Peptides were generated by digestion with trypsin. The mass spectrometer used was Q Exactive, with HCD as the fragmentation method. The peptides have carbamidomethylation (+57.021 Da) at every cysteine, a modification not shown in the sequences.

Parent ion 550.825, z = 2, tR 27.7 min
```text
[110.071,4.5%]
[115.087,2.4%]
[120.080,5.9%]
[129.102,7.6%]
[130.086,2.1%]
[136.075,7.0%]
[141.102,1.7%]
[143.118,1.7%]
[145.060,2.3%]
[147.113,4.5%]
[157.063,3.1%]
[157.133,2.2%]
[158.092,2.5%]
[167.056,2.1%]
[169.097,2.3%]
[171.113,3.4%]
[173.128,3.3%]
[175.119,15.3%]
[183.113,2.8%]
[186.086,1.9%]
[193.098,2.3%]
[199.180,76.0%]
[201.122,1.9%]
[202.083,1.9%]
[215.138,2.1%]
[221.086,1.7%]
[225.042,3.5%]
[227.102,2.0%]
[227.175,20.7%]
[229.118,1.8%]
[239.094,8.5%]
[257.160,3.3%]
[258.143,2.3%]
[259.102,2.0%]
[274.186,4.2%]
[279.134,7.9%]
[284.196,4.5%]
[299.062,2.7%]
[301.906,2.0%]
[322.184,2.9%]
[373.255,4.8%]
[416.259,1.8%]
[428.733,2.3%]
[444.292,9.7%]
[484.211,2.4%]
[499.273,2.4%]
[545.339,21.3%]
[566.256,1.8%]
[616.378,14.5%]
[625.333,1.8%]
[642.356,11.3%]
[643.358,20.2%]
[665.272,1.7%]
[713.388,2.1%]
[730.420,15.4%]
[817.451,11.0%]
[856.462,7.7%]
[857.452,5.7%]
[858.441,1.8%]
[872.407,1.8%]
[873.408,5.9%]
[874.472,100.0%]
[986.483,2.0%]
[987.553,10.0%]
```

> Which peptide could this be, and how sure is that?
LLGSNATAVVR [99%]

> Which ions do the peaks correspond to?
874.472 = y9; 199.180 = a2; 545.339 = y5; 227.175 = b2; 730.420 = y7; 175.119 = y1; 616.378 = y6; 817.451 = y8; 987.553 = y10; 444.292 = y4; 856.462 = y9-H2O; 857.452 = y9-NH3; 373.255 = y3; 284.196 = b3; 274.186 = y2; 171.113 = int. LG; 257.160 = y2-NH3; 158.092 = y1-NH3; 145.060 = int. GS; 258.143 = int. LGS; 428.733 = y9-H2O++; 713.388 = y7-NH3; 259.102 = int. GSN; 202.083 = int. SN; 186.086 = int. NA; 143.118 = int. LG-CO